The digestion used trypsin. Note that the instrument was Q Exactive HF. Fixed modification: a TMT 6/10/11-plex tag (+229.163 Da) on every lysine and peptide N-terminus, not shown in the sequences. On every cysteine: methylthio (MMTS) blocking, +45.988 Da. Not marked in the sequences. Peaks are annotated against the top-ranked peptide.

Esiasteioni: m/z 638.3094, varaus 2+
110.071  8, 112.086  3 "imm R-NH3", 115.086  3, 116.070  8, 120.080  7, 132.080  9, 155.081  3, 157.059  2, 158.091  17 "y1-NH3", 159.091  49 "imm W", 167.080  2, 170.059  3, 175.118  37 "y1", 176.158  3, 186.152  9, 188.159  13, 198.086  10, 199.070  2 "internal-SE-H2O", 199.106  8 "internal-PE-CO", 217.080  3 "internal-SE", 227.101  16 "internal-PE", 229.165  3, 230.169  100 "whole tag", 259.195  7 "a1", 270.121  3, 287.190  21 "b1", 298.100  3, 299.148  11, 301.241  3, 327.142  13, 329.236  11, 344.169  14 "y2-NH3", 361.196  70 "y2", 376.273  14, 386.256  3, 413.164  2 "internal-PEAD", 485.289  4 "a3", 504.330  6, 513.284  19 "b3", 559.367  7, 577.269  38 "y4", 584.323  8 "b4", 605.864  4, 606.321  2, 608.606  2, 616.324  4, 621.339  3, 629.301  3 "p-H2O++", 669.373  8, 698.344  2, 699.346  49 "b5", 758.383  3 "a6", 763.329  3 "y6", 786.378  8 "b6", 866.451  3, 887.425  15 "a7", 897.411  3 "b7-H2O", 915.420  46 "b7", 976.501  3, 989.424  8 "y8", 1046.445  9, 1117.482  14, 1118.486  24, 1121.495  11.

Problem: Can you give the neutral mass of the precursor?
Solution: (m/z − 1.00728) × 2 = 1274.604 Da.

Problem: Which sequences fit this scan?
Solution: GPEADSEWR (0.99)